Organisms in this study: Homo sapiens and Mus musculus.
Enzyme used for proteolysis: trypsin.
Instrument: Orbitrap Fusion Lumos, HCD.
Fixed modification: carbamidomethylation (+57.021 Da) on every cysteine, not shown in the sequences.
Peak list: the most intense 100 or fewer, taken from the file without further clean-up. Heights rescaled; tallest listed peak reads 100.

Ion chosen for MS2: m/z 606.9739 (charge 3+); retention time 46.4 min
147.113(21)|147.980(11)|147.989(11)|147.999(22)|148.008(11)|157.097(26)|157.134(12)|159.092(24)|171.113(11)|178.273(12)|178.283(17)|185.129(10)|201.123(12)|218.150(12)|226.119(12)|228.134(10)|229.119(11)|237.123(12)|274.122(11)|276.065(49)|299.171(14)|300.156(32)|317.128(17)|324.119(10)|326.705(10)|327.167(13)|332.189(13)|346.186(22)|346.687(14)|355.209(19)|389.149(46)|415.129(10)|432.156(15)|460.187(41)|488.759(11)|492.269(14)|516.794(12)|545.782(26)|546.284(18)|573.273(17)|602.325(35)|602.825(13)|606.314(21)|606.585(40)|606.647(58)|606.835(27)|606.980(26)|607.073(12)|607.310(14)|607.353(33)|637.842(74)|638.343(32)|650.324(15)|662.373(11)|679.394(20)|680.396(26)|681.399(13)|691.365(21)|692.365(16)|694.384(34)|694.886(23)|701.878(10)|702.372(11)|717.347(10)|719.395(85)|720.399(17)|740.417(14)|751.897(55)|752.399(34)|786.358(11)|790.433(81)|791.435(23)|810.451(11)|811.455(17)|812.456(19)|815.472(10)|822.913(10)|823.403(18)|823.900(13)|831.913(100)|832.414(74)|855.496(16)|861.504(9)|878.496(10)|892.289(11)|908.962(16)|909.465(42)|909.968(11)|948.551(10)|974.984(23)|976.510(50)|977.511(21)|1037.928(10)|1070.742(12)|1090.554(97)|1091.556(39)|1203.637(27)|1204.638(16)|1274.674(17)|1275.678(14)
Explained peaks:
m/z 147.113: y1
m/z 157.097: b1
m/z 157.134: internal IA-CO
m/z 159.092: imm. W
m/z 171.113: internal GL
m/z 185.129: internal IA
m/z 201.123: y2-NH3
m/z 218.150: y2
m/z 228.134: internal IN
m/z 229.119: internal DI
m/z 276.065: internal CD
m/z 299.171: internal AIN
m/z 300.156: internal DIA
m/z 317.128: b2
m/z 355.209: y3
m/z 389.149: internal CDI
m/z 432.156: b3
m/z 460.187: internal CDIA
m/z 488.759: y9++
m/z 492.269: y4
m/z 545.782: y10++
m/z 546.284: y10++ isotope
m/z 602.325: y11++
m/z 602.825: y11++ isotope
m/z 637.842: y12++
m/z 638.343: y12++ isotope
m/z 662.373: y6
m/z 694.384: y13++
m/z 694.886: y13++ isotope
m/z 702.372: y7-NH3
m/z 719.395: y7
m/z 720.399: y7 isotope
m/z 751.897: y14++
m/z 752.399: y14++ isotope
m/z 790.433: y8
m/z 791.435: y8 isotope
m/z 822.913: y15-H2O++
m/z 823.403: y15-NH3++
m/z 823.900: y15-NH3++ isotope
m/z 831.913: y15++
m/z 832.414: y15++ isotope
m/z 976.510: y9
m/z 977.511: y9 isotope
m/z 1090.554: y10
m/z 1091.556: y10 isotope
m/z 1203.637: y11
m/z 1204.638: y11 isotope
m/z 1274.674: y12
m/z 1275.678: y12 isotope
Possible peptides:
1. [+43.0058]-ICDIAINWAGGLHHAK 0.60
Neutral mass: 1817.900 Da